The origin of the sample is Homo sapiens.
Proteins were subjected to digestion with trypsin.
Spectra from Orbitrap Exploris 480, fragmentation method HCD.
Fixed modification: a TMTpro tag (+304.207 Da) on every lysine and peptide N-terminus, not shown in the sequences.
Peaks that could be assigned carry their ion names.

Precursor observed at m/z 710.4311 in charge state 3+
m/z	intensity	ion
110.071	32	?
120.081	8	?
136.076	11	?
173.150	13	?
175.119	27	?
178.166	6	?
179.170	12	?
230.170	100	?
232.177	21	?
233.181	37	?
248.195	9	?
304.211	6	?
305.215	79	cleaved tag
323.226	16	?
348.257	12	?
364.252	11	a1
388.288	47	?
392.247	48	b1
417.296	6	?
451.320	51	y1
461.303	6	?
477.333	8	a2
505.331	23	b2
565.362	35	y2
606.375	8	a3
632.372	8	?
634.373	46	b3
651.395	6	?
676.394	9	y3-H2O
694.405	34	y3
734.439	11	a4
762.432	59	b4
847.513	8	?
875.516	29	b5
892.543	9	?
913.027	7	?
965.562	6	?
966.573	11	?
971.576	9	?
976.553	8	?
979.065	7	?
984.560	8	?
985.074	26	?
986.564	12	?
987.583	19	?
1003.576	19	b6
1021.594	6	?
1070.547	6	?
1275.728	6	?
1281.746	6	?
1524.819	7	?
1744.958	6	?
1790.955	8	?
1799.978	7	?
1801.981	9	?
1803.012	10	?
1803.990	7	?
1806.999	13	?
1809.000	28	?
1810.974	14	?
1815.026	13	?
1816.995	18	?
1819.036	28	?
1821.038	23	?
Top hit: SLEQLQKENK, 99%
PTMs: only the fixed ones | Calculated monoisotopic mass: 2128.2674 Da | Error: +1.9 ppm | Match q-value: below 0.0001 | Source protein: Nuclear mitotic apparatus protein 1 (NUMA1, Q14980) | Protein positions: 1637-1646 | Precursor neutral mass: 2128.271 Da